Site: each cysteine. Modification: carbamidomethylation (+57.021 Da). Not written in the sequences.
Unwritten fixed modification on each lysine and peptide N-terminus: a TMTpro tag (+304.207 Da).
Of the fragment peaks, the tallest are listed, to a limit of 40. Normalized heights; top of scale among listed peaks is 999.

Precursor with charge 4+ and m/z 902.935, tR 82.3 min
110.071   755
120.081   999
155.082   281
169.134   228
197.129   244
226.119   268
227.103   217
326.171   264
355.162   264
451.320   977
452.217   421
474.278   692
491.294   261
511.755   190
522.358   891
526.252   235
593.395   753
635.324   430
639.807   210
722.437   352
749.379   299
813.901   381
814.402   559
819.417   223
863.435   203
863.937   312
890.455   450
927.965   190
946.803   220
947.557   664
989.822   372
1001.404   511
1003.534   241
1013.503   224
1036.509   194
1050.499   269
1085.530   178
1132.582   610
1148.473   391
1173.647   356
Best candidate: WNS[Phospho]NDFIDAFASPVEAEGTPEPGAEAAK - 90%
PTMs: phosphorylation on S3 | Formula: C145[13C]14H237N34[15N]4O55P | Calculated monoisotopic mass: 3607.7005 Da | Share of listed intensity explained: 60% | Bond coverage: 9 of 27 | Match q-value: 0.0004 | From protein: Membrane-associated phosphatidylinositol transfer protein 1 (PITPNM1, O00562) | Position in protein: 371-398 | Organism: Homo sapiens
Peak identities:
mz,ion
120.081,Imm-F
155.082,int(PG)
169.134,int(PV-CO)
197.129,int(PV)
226.119,int(PGA)
227.103,int(PE)
326.171,int(PVE)
355.162,int(EPGA)
451.320,y1
452.217,int(PEPGA)
474.278,y7²⁺
491.294,b1
522.358,y2
526.252,int(PVEAE)
593.395,y3
722.437,y4
947.557,y7
1001.404,b5
1050.499,b6-H3PO4
1148.473,b6
1173.647,y9

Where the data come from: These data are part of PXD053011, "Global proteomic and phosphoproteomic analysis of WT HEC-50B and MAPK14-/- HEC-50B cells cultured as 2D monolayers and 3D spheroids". Sample from Homo sapiens. Conditions of this sample: strain: HEC-50B; material: cells; time: 12 days culture; extract: phosphopeptides (Fe-NTA enrichment); mixed conditions: wild type and MAPK14 knockout, 2D monolayer and 3D spheroid; fraction: 2. Protease for the digest: trypsin. MS/MS on Orbitrap Exploris 480, fragmentation by HCD.